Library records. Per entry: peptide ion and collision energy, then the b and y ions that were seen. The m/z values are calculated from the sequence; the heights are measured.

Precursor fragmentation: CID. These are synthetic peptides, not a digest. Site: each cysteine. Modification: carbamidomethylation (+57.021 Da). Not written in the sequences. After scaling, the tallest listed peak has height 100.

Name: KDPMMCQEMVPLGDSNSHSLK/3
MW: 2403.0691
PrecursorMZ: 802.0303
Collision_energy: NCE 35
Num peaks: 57
244.129 2 b2
260.197 1 y2
286.164 1 y5²⁺
302.135 1 b5²⁺
341.182 2 b3
343.185 2 y6²⁺
347.229 2 y3
382.150 1 b6²⁺
386.701 3 y7²⁺
444.215 4 y8²⁺
446.180 1 b7²⁺
472.222 8 b4
472.725 8 y9²⁺
484.288 4 y4
510.701 8 b8²⁺
529.267 7 y10²⁺
571.320 5 y5
576.221 14 b9²⁺
577.794 100 y11²⁺
603.263 9 b5
625.755 13 b10²⁺
627.328 11 y12²⁺
674.282 10 b11²⁺
685.363 5 y6
692.848 6 y13²⁺
730.824 9 b12²⁺
757.369 25 y14²⁺
759.335 26 b13²⁺
772.395 19 y7
816.848 2 b14²⁺
821.399 12 y15²⁺
860.364 3 b15²⁺
887.422 7 y8
891.352 5 b7
901.414 11 y16²⁺
917.386 4 b16²⁺
944.443 35 y9
960.902 5 b17²⁺
966.934 29 y17²⁺
1020.395 18 b8
1029.431 10 b18²⁺
1032.454 25 y18²⁺
1057.527 11 y10
1072.947 17 b19²⁺
1080.981 41 y19²⁺
1138.494 21 y20²⁺
1151.435 18 b9
1154.580 89 y11
1250.504 54 b10
1253.648 4 y12
1347.556 1 b11
1384.689 1 y13
1460.641 1 b12
1513.732 1 y14
1517.662 1 b13
1632.689 1 b14
1641.790 1 y15

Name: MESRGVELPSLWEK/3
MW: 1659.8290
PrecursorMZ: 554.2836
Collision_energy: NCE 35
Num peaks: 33
252.615 1 b4²⁺
261.090 6 b2
276.155 1 y2
281.126 1 b5²⁺
288.163 1 y4²⁺
330.660 3 b6²⁺
348.122 1 b3
380.205 100 y6²⁺
395.182 12 b7²⁺
436.747 16 y7²⁺
451.724 42 b8²⁺
462.235 5 y3
500.250 8 b9²⁺
501.269 4 y8²⁺
504.223 2 b4
543.766 6 b10²⁺
561.245 1 b5
575.319 4 y4
579.314 1 y10²⁺
600.308 2 b11²⁺
657.364 1 y11²⁺
660.313 7 b6
662.351 11 y5
693.348 3 b12²⁺
700.880 40 y12²⁺
757.869 6 b13²⁺
759.404 100 y6
765.402 38 y13²⁺
789.356 22 b7
872.488 7 y7
902.440 34 b8
1001.530 3 y8
1199.609 1 b11

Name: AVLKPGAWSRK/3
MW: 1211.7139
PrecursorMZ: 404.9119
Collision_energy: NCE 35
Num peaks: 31
147.113 1 y1
152.111 1 y2²⁺
171.113 8 b2
195.627 1 y3²⁺
206.650 1 b4²⁺
255.176 1 b5²⁺
284.197 1 b3
288.666 3 y4²⁺
303.214 1 y2
319.205 1 b7²⁺
324.185 1 y5²⁺
352.696 1 y6²⁺
390.246 3 y3
401.222 1 y7²⁺
412.245 1 b8²⁺
412.292 1 b4
455.761 1 b9²⁺
465.269 10 y8²⁺
509.345 1 b5
521.811 100 y9²⁺
533.811 1 b10²⁺
566.366 1 b6
571.346 8 y10²⁺
576.325 2 y4
637.403 2 b7
647.362 1 y5
704.384 1 y6
801.437 10 y7
823.482 1 b8
910.515 1 b9
929.532 1 y8

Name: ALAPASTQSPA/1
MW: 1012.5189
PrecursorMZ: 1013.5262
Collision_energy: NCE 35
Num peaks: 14
353.218 1 b4
402.198 1 y4
424.255 4 b5
503.246 2 y5
511.287 4 b6
590.278 10 y6
612.335 5 b7
661.315 1 y7
740.394 35 b8
758.368 87 y8
827.426 100 b9
829.405 30 y9
924.479 6 b10
942.489 1 y10

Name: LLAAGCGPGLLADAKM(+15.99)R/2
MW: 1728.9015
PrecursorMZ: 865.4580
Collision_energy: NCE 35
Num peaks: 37
298.213 7 b3
322.154 8 y2
369.250 2 b4
426.271 3 b5
450.249 11 y3
467.263 3 y8²⁺
521.286 81 y4
544.300 8 y10²⁺
572.811 19 y11²⁺
586.302 9 b6
636.313 27 y5
643.323 24 b7
652.826 15 y12²⁺
681.337 25 y13²⁺
707.350 43 y6
716.855 76 y14²⁺
740.376 2 b8
752.374 100 y15²⁺
778.402 6 b16²⁺
797.397 9 b9
808.916 11 y16²⁺
820.435 61 y7
910.482 23 b10
933.519 11 y8
990.540 6 y9
1023.566 41 b11
1087.593 52 y10
1094.603 13 b12
1144.614 59 y11
1209.630 49 b13
1280.667 5 b14
1304.645 14 y12
1361.666 28 y13
1408.762 8 b15
1432.703 7 y14
1503.741 6 y15
1555.797 4 b16

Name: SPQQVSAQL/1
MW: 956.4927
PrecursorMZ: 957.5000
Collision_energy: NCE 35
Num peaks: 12
313.151 2 b3
331.198 1 y3
418.230 2 y4
441.209 19 b4
517.298 3 y5
540.278 64 b5
627.310 19 b6
645.357 13 y6
698.347 40 b7
773.415 13 y7
826.405 100 b8
870.468 2 y8

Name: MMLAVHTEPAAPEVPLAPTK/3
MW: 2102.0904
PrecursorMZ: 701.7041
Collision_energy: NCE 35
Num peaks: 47
248.160 1 y2
263.088 1 b2
313.697 6 y6²⁺
342.172 3 b6²⁺
345.213 6 y3
363.231 1 y7²⁺
376.172 3 b3
416.250 3 y4
447.209 3 b4
457.217 6 b8²⁺
476.279 100 y9²⁺
505.744 5 b9²⁺
511.798 18 y10²⁺
529.334 5 y5
541.262 18 b10²⁺
546.278 4 b5
547.316 2 y11²⁺
576.781 55 b11²⁺
595.843 12 y12²⁺
625.307 9 b12²⁺
626.387 43 y6
660.364 7 y13²⁺
683.337 39 b6
689.828 30 b13²⁺
725.456 13 y7
739.363 15 b14²⁺
779.417 3 y15²⁺
784.384 3 b7
787.889 4 b15²⁺
844.431 4 b16²⁺
854.498 5 y8
864.470 3 y17²⁺
879.950 7 b17²⁺
913.427 13 b8
928.476 6 b18²⁺
951.551 44 y9
979.000 5 b19²⁺
986.532 6 y19²⁺
1010.480 4 b9
1022.588 5 y10
1081.517 6 b10
1093.625 1 y11
1152.554 35 b11
1190.678 1 y12
1249.607 2 b12
1378.649 1 b13
1477.718 1 b14

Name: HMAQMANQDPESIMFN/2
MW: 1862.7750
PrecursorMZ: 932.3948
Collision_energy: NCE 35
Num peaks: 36
269.107 1 b2
280.129 3 y2
340.144 1 b3
411.170 21 y3
456.694 2 b8²⁺
468.202 5 b4
514.208 1 b9²⁺
524.254 4 y4
562.734 1 b10²⁺
599.243 15 b5
611.286 6 y5
627.255 1 b11²⁺
670.280 29 b6
670.772 29 b12²⁺
727.314 19 b13²⁺
740.328 1 y6
784.323 22 b7
792.834 64 b14²⁺
837.381 33 y7
866.368 100 b15²⁺
912.381 23 b8
952.408 10 y8
1027.408 44 b9
1080.467 5 y9
1124.461 1 b10
1194.510 18 y10
1253.504 12 b11
1265.547 6 y11
1340.536 8 b12
1396.587 4 y12
1453.620 56 b13
1524.646 1 y13
1584.660 24 b14
1595.683 1 y14
1726.723 1 y15
1731.729 1 b15

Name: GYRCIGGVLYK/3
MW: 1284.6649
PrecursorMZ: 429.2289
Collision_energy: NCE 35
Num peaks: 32
147.113 5 y1
189.100 1 b3²⁺
212.134 1 y3²⁺
221.092 3 b2
261.668 5 y4²⁺
269.116 3 b4²⁺
290.179 5 y5²⁺
310.176 11 y2
318.689 12 y6²⁺
325.658 50 b5²⁺
354.168 21 b6²⁺
375.231 3 y7²⁺
377.193 3 b3
382.679 3 b7²⁺
423.260 32 y3
432.213 1 b8²⁺
455.247 1 y8²⁺
488.755 6 b9²⁺
522.329 13 y4
533.297 30 y9²⁺
537.224 9 b4
570.287 2 b10²⁺
579.350 44 y5
614.829 1 y10²⁺
636.372 100 y6
650.308 12 b5
707.329 5 b6
749.456 2 y7
764.351 3 b7
863.419 1 b8
909.486 1 y8
976.503 1 b9

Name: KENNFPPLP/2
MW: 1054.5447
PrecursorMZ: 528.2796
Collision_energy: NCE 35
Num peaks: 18
229.155 7 y2
258.145 1 b2
317.153 1 b5²⁺
326.207 5 y3
365.680 4 b6²⁺
372.188 2 b3
414.206 14 b7²⁺
423.260 55 y4
470.748 48 b8²⁺
486.231 12 b4
570.329 5 y5
633.299 41 b5
684.372 3 y6
730.352 5 b6
798.414 2 y7
827.405 13 b7
927.457 30 y8
940.489 100 b8

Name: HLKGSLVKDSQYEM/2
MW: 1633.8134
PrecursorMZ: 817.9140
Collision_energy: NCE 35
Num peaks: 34
251.150 17 b2
279.101 1 y2
368.229 2 b7²⁺
379.245 6 b3
432.277 1 b8²⁺
436.267 11 b4
442.164 7 y3
500.226 1 y8²⁺
523.299 6 b5
533.306 7 b10²⁺
570.223 6 y4
597.336 9 b11²⁺
600.284 10 y10²⁺
636.383 16 b6
657.255 8 y5
678.867 43 b12²⁺
692.842 12 y12²⁺
735.451 42 b7
743.388 100 b13²⁺
749.385 15 y13²⁺
772.282 7 y6
863.546 11 b8
900.377 18 y7
978.573 15 b9
999.445 14 y8
1065.605 5 b10
1112.529 4 y9
1193.664 13 b11
1199.561 4 y10
1256.583 27 y11
1356.727 3 b12
1384.678 39 y12
1485.770 1 b13
1497.762 2 y13

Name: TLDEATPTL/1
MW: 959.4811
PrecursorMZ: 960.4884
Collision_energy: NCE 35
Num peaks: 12
330.166 19 b3
330.202 19 y3
431.250 25 y4
459.209 2 b4
502.287 4 y5
530.246 3 b5
631.293 100 b6
631.330 100 y6
728.346 5 b7
746.357 5 y7
829.394 15 b8
859.441 1 y8

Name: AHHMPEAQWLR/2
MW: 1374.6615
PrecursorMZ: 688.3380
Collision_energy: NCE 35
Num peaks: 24
209.103 8 b2
288.203 4 y2
337.193 1 y5²⁺
346.162 15 b3
352.153 1 b6²⁺
450.240 4 y7²⁺
451.701 1 b8²⁺
474.282 3 y3
477.203 19 b4
515.761 1 y8²⁺
574.255 5 b5
584.290 92 y9²⁺
601.282 6 b10²⁺
602.341 5 y4
673.378 15 y5
703.298 2 b6
774.335 5 b7
802.421 2 y6
899.473 100 y7
902.394 3 b8
1030.514 32 y8
1088.473 1 b9
1167.573 32 y9
1201.557 4 b10

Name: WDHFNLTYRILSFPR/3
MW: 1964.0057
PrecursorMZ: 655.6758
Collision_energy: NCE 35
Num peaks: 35
210.124 1 y3²⁺
272.172 2 y2
302.114 3 b2
310.182 1 y5²⁺
366.724 1 y6²⁺
407.188 1 b6²⁺
419.240 2 y3
439.172 9 b3
444.774 2 y7²⁺
506.272 11 y4
526.306 9 y8²⁺
539.243 3 b8²⁺
576.830 16 y9²⁺
586.241 33 b4
617.294 7 b9²⁺
619.356 9 y5
633.372 23 y10²⁺
673.836 8 b10²⁺
690.393 52 y11²⁺
700.284 2 b5
730.378 5 b11²⁺
732.440 8 y6
763.928 100 y12²⁺
773.894 4 b12²⁺
813.368 2 b6
832.457 63 y13²⁺
847.428 2 b13²⁺
895.954 4 b14²⁺
914.416 2 b7
1051.605 1 y8
1077.479 1 b8
1152.652 1 y9
1233.580 1 b9
1346.664 1 b10
1379.779 1 y11